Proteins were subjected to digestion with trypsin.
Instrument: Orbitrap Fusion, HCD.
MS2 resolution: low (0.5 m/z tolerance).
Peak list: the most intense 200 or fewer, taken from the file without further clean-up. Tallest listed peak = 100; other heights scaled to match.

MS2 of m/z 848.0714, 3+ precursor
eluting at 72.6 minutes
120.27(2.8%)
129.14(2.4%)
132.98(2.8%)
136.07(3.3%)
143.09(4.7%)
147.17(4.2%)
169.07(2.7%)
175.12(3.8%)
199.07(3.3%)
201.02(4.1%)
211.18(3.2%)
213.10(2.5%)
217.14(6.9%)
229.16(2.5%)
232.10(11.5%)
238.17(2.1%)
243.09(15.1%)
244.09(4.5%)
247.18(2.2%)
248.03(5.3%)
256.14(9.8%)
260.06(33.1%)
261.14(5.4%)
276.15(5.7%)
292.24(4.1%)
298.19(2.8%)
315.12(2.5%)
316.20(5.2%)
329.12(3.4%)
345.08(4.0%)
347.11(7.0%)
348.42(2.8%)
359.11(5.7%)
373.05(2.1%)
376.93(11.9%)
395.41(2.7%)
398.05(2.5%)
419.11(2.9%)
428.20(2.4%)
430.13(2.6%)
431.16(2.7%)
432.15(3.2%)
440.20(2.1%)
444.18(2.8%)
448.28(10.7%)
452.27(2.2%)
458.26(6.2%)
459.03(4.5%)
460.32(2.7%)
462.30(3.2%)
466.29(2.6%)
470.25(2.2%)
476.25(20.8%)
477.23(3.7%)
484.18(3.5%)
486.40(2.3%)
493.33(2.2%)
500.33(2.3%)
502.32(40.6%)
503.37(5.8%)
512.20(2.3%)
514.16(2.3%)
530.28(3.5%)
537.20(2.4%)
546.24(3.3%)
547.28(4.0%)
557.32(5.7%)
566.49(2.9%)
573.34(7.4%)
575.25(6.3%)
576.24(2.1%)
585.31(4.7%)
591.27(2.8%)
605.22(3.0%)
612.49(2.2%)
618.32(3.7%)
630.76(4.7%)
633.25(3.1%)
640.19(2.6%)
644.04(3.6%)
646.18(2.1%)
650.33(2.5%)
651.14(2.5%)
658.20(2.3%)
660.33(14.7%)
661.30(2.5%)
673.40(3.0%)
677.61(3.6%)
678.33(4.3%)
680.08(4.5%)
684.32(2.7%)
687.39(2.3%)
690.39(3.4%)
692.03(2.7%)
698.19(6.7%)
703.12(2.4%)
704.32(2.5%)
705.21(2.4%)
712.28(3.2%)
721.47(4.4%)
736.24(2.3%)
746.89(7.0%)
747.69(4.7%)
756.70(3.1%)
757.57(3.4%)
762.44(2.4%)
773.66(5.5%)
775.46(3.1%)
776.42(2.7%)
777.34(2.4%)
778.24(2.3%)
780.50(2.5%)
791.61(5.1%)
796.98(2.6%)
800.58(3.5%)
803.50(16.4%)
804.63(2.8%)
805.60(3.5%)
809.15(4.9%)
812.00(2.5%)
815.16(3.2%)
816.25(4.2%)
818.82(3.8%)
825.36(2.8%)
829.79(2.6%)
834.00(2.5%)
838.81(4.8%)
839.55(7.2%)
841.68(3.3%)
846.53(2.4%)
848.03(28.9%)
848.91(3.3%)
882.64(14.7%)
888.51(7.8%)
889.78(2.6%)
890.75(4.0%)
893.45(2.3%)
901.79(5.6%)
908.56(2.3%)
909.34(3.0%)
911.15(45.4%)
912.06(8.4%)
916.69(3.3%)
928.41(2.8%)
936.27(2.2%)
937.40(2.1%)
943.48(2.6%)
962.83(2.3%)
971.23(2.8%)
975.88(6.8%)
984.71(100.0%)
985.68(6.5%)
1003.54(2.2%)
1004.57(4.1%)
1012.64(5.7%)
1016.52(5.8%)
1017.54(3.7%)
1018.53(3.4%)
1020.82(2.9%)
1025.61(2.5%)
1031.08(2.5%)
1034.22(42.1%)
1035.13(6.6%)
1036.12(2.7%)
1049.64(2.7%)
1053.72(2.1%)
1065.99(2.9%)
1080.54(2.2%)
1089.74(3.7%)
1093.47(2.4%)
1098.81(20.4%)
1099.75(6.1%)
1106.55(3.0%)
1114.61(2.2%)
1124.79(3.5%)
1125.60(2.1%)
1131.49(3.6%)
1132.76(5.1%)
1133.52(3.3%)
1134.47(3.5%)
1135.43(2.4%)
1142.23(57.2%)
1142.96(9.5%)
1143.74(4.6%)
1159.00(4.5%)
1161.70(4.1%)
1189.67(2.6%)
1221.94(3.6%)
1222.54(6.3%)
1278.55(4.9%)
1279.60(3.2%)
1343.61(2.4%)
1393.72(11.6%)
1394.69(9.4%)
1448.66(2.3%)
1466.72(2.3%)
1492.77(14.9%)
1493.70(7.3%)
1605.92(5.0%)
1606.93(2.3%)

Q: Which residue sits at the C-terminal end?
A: That is lysine (K).

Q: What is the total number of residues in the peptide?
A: 23 residues long.

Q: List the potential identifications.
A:
1) VC[Carbamidomethyl]SEVFGSAIVDFDKIDSAPEEK, very strong, 99%

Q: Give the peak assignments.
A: 984.71 y(18)²⁺, 1142.23 y(21)²⁺, 911.15 y(17)²⁺, 1034.22 y(19)²⁺, 502.32 y(4), 260.06 b(2), 476.25 b(4), 1098.81 y(20)²⁺, 803.50 y(14)²⁺, 243.09 b(2)-NH3, 1492.77 y(13), 882.64 y(16)²⁺, 660.33 y(6), 1393.72 y(12), 232.10 a(2), 448.28 a(4), 1394.69 y(12) 13C, 888.51 y(8), 573.34 y(5), 1493.70 y(13) 13C, 347.11 b(3), 1016.52 y(9), 503.37 y(4) 13C, 276.15 y(2), 1605.92 y(14), 147.17 y(1), 1017.54 y(9) 13C, 477.23 b(4) 13C, 775.46 y(7), 661.30 y(6) 13C, 1606.93 y(14) 13C